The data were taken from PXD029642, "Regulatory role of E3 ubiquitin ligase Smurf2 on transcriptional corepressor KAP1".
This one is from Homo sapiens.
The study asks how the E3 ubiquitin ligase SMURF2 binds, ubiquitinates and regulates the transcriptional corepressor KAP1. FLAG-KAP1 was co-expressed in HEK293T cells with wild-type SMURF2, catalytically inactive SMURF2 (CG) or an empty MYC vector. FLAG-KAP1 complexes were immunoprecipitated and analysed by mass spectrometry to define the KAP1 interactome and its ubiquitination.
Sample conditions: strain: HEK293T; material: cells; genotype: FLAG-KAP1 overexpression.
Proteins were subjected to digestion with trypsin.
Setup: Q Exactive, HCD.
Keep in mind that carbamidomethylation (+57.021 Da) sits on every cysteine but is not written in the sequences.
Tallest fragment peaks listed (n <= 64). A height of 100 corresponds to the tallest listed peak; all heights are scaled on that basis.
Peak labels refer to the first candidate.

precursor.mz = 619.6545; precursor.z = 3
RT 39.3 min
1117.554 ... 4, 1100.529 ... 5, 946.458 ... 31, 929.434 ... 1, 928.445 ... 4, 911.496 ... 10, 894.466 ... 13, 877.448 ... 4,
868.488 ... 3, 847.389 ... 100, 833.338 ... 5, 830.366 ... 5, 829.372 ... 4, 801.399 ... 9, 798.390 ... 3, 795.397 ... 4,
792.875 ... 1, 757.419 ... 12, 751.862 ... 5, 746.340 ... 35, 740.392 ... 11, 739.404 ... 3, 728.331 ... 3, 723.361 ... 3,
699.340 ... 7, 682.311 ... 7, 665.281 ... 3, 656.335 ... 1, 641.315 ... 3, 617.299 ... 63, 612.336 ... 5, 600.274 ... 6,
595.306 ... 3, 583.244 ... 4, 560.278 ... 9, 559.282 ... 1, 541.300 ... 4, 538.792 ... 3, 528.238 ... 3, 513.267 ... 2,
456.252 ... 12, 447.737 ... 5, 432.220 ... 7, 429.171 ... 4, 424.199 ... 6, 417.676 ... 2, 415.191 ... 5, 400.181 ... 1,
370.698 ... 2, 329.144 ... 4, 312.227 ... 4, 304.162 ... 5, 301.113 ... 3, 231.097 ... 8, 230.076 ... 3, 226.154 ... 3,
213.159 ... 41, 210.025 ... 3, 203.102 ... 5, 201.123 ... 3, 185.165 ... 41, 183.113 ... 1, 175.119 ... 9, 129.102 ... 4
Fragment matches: 175.119 is y(1), 304.162 is y(2), 432.220 is y(3), 560.278 is y(4), 617.299 is y(5), 746.340 is y(6), 847.389 is y(7), 424.199 is y(7)(2+), 946.458 is y(8), 1117.554 is y(9), 559.282 is y(9)(2+), 213.159 is b(2), 312.227 is b(3), 541.300 is b(5), 612.336 is b(6), 740.392 is b(7), 911.496 is b(8), 456.252 is b(8)(2+), 415.191 is y(3)-17, 600.274 is y(5)-17, 728.331 is y(6)-18, 829.372 is y(7)-18, 830.366 is y(7)-17, 928.445 is y(8)-18, 929.434 is y(8)-17, 1100.529 is y(9)-17, 595.306 is b(6)-17, 723.361 is b(7)-17, 894.466 is b(8)-17, 447.737 is b(8)-17(2+), 185.165 is a(2), 183.113 is int VT-18, 201.123 is int VT, 203.102 is int TE-28, 230.076 is int ND, 231.097 is int TE, 301.113 is int NDA, 329.144 is int VND, 400.181 is int VNDA, 429.171 is int NDAQ
Best candidate: VLVNDAQK(carb)VTEGQQER, high, 90%
Formula: C76H129N25O29 | Precursor error: +1.5 ppm | Intensity explained: 83% | Bonds covered: 13 of 15 | Source protein: Transcription intermediary factor 1-beta (TRIM28, Q13263) | Taxon: Homo sapiens | Measured neutral mass: 1855.942 Da